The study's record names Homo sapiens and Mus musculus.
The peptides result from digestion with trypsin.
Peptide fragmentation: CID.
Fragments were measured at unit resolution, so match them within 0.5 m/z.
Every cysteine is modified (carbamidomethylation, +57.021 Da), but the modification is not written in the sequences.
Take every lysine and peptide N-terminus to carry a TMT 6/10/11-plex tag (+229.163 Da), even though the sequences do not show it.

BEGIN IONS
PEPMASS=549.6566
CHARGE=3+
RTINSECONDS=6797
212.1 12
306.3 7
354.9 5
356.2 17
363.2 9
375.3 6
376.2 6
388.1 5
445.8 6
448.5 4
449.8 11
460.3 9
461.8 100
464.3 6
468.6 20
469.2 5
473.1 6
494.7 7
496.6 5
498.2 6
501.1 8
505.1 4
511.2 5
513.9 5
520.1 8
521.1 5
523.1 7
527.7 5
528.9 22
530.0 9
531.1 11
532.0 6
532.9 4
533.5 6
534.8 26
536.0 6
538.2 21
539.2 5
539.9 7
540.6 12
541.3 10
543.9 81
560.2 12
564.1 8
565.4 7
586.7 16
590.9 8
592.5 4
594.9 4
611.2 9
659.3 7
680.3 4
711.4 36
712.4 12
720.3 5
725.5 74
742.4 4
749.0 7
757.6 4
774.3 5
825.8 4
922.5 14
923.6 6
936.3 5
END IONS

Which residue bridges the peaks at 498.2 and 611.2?
With a residue mass of 113.1, leucine or isoleucine (L/I) matches the gap of 113.0.

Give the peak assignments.
388.1 y3
501.1 y4
711.4 y6
922.5 y8
461.8 y8²⁺
498.2 b3
611.2 b4
725.5 b5
363.2 b5²⁺
936.3 b7
468.6 b7²⁺
356.2 y6²⁺ or a2
543.9 prec-H2O³⁺
712.4 y6 iso1
923.6 y8 iso1

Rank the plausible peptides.
1) GPNLNPNPLINVR, almost certain

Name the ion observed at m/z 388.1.
Assignment for m/z 388.1: y3, i.e. the last 3 residues (NVR), charge 1+.

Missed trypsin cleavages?
Missed sites: 0.

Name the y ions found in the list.
y3, y4, y6 and y8.

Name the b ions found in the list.
b3, b4, b5 and b7.